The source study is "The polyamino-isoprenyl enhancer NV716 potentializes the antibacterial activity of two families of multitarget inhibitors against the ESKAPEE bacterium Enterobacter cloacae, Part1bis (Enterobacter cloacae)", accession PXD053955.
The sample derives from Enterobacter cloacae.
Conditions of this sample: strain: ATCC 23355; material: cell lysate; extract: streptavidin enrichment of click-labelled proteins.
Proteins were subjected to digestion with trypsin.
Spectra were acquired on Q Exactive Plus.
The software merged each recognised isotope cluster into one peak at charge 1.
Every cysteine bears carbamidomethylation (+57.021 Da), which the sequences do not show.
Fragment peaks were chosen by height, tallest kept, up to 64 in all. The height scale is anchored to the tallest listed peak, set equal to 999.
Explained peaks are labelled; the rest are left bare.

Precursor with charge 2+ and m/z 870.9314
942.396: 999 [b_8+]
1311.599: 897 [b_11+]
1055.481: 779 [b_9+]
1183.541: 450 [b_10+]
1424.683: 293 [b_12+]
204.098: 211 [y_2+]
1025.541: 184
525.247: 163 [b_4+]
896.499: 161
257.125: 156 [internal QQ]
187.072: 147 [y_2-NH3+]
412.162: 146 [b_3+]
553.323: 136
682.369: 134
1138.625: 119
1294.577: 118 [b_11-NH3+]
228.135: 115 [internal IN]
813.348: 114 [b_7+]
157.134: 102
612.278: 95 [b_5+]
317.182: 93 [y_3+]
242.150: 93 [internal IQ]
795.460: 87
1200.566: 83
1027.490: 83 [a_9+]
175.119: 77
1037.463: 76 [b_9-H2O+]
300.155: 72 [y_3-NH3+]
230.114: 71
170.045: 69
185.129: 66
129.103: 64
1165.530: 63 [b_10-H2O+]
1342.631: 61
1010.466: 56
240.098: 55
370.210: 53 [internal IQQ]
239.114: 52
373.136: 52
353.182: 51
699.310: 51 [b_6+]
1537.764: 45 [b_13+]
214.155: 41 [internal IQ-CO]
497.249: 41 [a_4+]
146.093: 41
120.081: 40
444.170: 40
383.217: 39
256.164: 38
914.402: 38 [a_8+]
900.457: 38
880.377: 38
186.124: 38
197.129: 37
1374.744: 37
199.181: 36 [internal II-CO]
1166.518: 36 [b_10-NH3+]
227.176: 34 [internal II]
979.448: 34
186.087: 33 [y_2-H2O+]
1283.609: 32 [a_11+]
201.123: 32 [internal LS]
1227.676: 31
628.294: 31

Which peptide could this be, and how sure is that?
(-17.03)-QYHLSSNEIQQIINA - very high

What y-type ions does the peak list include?
y2 and y3.